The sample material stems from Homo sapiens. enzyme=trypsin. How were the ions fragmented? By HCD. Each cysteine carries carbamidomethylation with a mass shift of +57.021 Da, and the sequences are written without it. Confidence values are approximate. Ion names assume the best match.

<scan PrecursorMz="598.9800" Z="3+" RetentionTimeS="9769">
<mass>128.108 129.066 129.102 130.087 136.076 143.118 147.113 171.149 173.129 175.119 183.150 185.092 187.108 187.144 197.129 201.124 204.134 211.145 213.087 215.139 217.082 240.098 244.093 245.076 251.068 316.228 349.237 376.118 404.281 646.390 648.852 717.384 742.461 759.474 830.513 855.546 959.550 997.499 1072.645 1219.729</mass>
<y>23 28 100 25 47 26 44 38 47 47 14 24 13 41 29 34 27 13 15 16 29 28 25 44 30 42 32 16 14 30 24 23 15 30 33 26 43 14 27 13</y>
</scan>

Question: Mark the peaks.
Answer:
y1	147.113
y2	204.134
y6	646.390
y7	759.474
y8	830.513
y9	959.550
y10	1072.645
b2	201.124
y1-H2O	129.102
y1-NH3	130.087
y2-NH3	187.108
a2	173.129
int DEM	376.118

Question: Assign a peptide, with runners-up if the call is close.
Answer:
1. VTDEMFLEALNSKLGK (0.99)

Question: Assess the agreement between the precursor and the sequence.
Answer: Computed m/z 598.9817, giving -2.9 ppm error.